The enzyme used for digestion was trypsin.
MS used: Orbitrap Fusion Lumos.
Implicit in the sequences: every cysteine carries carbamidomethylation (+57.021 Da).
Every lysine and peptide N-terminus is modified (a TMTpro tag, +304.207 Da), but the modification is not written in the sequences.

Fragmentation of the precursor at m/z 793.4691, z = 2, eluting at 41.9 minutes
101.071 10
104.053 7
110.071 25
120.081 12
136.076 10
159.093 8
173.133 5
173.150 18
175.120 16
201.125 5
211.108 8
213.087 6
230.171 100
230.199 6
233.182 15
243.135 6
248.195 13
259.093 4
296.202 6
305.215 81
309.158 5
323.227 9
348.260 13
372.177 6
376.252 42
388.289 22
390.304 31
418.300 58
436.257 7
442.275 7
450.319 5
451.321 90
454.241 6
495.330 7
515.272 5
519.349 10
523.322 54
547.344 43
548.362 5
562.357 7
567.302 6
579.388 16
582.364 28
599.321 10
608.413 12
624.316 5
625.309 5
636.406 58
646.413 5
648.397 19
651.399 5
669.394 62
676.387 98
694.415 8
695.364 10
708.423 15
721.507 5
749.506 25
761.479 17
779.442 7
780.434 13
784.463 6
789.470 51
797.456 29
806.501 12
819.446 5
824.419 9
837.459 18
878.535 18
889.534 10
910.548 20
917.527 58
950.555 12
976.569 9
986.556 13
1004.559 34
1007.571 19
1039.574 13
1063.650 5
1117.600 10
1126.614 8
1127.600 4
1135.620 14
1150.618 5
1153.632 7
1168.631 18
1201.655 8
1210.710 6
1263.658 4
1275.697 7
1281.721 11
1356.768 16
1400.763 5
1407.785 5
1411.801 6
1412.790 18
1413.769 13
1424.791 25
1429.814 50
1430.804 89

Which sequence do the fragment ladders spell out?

Precursor neutral mass is 1584.924 Da (m/z 793.4691, charge state 2+).

Series: y; read from: C-terminus; start: water plus a proton (19.018):
y1 451.321: +432.303 = K(+304.21)
y2 582.364: +131.043 = M
y3 669.394: +87.030 = S
y4 797.456: +128.062 = Q
y5 910.548: +113.092 = L/I
y6 1039.574: +129.026 = E
y7 1168.631: +129.057 = E
The whole peptide (MH+) lies 417.30 above the last y ion, matching L/I with the terminal +304.21

Reading the b ions from the N-terminus, with a proton (1.007) as the start:
b1 418.300: +417.293 = L/I with the terminal +304.21
b2 547.344: +129.044 = E
b3 676.387: +129.043 = E
b4 789.470: +113.083 = L/I
b5 917.527: +128.057 = Q
b6 1004.559: +87.032 = S
How far from the last b ion to MH+ minus water? 563.36 = tentatively K(+304.21) + M, order unknown

Result: LEELQSMK, 1584.904 Da (calculated). Caveat: nothing in these steps tells L from I.

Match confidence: strong, 90%
Fragment ions: imm Q = 101.071, imm M = 104.053, cleaved tag = 305.215, int(EEL) = 372.177, a(1) = 390.304, b(1) = 418.300, y(1) = 451.321, a(2) = 519.349, b(2) = 547.344, y(2) = 582.364, a(3) = 648.397, y(3) = 669.394, b(3) = 676.387, a(4) = 761.479, y(4)-H2O = 779.442, y(4)-NH3 = 780.434, parent-H2O++ = 784.463, b(4) = 789.470, y(4) = 797.456, a(5) = 889.534, y(5) = 910.548, b(5) = 917.527, a(6) = 976.569, b(6)-H2O = 986.556, b(6) = 1004.559, y(6) = 1039.574, b(7)-H2O = 1117.600, b(7) = 1135.620, y(7)-H2O = 1150.618, y(7) = 1168.631